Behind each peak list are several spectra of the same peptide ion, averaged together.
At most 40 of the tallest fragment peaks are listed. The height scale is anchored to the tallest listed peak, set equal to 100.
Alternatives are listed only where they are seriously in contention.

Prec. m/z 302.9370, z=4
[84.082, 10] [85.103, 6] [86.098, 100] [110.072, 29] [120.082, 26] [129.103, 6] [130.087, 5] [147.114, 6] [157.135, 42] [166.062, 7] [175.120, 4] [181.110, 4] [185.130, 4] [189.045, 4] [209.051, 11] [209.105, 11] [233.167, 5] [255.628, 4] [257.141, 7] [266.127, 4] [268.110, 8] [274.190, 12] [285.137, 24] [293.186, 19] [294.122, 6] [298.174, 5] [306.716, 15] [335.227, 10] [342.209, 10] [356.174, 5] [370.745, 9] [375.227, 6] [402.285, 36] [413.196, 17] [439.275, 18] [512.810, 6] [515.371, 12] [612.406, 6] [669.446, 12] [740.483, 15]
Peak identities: 84.082 -> imm K-NH3 | 86.098 -> imm L/I | 110.072 -> imm H | 120.082 -> imm F | 129.103 -> y1-H2O | 130.087 -> y1-NH3 | 147.114 -> y1 | 157.135 -> a2 | 181.110 -> internal-HA-CO | 185.130 -> b2 | 209.105 -> internal-HA | 257.141 -> internal-FH-CO | 266.127 -> internal-HAG | 285.137 -> internal-FH | 293.186 -> y8 3+ | 306.716 -> y5 2+ | 335.227 -> y6 2+ | 342.209 -> y9 3+ | 356.174 -> internal-FHA | 370.745 -> y7 2+ | 402.285 -> y3 | 413.196 -> internal-FHAG | 439.275 -> y8 2+ | 512.810 -> y9 2+ | 515.371 -> y4 | 669.446 -> y6 | 740.483 -> y7
Candidate: AIFHAGPIVRK
Confidence: very high
Alternative assignments: none in contention
PTMs: none
Elemental formula: C57H93N17O12
Intensity explained: 85%
Organism: Escherichia coli
Residues the ladder does not order: A1-I2, V9-R10

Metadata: Species: Escherichia coli. The technique used to fragment the peptides was HCD.